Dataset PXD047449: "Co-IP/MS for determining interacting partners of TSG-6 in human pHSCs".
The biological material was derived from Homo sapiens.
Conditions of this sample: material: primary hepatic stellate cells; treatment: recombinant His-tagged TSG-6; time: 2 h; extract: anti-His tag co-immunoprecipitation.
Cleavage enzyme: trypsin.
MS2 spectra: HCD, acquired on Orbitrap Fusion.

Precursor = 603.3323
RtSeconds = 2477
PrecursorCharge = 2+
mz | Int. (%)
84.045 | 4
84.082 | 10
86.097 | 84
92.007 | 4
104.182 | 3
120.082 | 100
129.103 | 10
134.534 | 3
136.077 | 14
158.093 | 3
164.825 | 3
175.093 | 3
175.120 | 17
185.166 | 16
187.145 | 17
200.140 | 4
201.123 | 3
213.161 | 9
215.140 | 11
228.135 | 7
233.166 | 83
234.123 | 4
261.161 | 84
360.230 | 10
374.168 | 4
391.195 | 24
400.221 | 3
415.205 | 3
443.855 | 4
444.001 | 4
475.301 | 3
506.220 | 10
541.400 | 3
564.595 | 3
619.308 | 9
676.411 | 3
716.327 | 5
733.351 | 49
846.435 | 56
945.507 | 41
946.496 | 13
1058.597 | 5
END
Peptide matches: {"IVASSAM(+15.99)GLVNK": "30%", "LLFVGGEVSER": "15%"}
More than one peptide fits the precursor and some of the fragments.
Neutral mass: 1204.650 Da
Peak labels for the leading candidate: 84.082 K-NH3 immonium, 86.097 L/I immonium, 129.103 y(1)-H2O, 185.166 a(2), 213.161 b(2), 261.161 y(2), 360.230 y(3), 733.351 b(8), 846.435 b(9), 945.507 b(10)